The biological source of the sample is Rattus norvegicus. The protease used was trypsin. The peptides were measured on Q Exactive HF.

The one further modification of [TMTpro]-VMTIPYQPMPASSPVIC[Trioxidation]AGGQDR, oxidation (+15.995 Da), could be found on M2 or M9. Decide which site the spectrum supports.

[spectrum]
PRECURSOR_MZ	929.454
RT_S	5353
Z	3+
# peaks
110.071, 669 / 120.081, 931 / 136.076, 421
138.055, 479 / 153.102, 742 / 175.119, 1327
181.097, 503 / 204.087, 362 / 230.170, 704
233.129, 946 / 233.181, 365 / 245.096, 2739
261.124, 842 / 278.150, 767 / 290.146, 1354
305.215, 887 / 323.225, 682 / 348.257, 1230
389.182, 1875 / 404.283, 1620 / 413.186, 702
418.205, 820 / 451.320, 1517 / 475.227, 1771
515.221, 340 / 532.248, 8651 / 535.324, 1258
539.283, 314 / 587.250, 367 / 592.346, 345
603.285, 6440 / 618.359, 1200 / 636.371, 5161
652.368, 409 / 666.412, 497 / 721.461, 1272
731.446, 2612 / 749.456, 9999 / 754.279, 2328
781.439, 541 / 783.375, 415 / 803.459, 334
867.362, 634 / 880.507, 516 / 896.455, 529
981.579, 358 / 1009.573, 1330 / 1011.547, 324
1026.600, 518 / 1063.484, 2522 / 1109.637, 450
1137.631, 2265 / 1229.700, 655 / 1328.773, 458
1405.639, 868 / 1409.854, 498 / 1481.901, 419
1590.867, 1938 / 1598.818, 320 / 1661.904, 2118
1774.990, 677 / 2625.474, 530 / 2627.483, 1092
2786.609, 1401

b3 at 636.371, b4 at 749.456 and b7 at 1137.631 can be matched with the modification on M9, but not with it on M2. It sits on M9: [TMTpro]-VMTIPYQPM[Oxidation]PASSPVIC[Trioxidation]AGGQDR.

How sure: fairly high
Annotation:
136.076 → Y immonium
175.119 → y1
233.129 → internal PY-28
245.096 → internal PM[Oxidation]
261.124 → internal PY
290.146 → y2
305.215 → tag ion
389.182 → internal PYQ
404.283 → b1
413.186 → internal PM[Oxidation]PA
418.205 → y3
475.227 → y4
515.221 → y5-17
532.248 → y5
535.324 → b2
539.283 → internal PASSPV
587.250 → internal PM[Oxidation]PASS
603.285 → y6
618.359 → b3-18
636.371 → b3
721.461 → a4
731.446 → b4-18
749.456 → b4
754.279 → y7
867.362 → y8
981.579 → a6
1009.573 → b6
1063.484 → y10
1109.637 → a7
1137.631 → b7
1405.639 → y14